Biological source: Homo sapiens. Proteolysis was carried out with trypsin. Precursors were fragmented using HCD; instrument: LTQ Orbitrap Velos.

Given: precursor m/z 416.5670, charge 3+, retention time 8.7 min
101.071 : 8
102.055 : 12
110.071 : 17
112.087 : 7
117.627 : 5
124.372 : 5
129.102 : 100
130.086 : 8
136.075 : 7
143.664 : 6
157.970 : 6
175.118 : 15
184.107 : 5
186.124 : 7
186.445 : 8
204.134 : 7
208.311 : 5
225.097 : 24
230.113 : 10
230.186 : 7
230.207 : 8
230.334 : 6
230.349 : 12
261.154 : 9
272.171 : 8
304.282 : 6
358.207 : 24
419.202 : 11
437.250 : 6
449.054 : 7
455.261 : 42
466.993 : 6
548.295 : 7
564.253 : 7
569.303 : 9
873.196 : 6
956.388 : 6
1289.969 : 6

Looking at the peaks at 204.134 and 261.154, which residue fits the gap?
The spacing comes out at 57.020. That corresponds to glycine (G), residue mass 57.021.

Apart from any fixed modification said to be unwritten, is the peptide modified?
No, none.

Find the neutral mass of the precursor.
From (m/z − 1.00728) × 3 we get 1246.679 Da.

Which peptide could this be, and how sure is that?
SHNKVLNPPGGK 99%

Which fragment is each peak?
ion	m/z
imm. H	110.071
y1-H2O	129.102
y1-NH3	130.086
y2-H2O	186.124
y2	204.134
b2	225.097
y3	261.154
y4	358.207
y5	455.261
b5-H2O	548.295
y6	569.303

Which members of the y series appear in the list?
y2, y3, y4, y5 and y6.